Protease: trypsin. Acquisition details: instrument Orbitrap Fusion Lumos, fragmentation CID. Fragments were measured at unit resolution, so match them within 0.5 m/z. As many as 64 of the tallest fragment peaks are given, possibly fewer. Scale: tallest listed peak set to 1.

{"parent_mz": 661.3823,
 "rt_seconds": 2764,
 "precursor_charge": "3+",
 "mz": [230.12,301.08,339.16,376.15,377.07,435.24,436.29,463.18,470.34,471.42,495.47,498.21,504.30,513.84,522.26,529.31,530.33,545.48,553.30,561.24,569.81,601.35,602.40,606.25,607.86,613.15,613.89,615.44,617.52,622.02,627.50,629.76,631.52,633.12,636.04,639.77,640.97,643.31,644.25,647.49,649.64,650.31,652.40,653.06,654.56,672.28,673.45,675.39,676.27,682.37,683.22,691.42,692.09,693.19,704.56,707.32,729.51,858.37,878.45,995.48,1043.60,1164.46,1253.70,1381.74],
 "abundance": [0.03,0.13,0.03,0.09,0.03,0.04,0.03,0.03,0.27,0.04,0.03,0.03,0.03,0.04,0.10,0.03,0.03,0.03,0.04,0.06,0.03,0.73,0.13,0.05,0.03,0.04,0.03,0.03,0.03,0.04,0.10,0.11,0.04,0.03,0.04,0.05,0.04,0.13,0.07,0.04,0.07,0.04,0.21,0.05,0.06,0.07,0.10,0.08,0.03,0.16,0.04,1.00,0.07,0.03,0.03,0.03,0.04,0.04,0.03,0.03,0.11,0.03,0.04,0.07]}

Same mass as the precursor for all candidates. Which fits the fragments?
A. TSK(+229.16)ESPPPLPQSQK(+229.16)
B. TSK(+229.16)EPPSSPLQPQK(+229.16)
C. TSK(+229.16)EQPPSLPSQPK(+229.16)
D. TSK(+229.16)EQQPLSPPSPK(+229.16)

B, that is, TSK(+229.16)EPPSSPLQPQK(+229.16). The b and y ions that match come to 5 for A, 17 for B, 8 for C and 3 for D.

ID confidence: 99%
Peaks accounted for: y3++ at 301.08 | y1 at 376.15 | y1 13C at 377.07 | b6++ at 435.24 | y2 at 504.30 | b8++ at 522.26 | b3-NH3 at 529.31 | y3 at 601.35 | y3 13C at 602.40 | b10++ at 627.50 | y10++ at 654.56 | b4 at 675.39 | b4 13C at 676.27 | b11-H2O++ at 682.37 | b11++ at 691.42 | y4 at 729.51 | b8 at 1043.60 | b10 at 1253.70 | b11 at 1381.74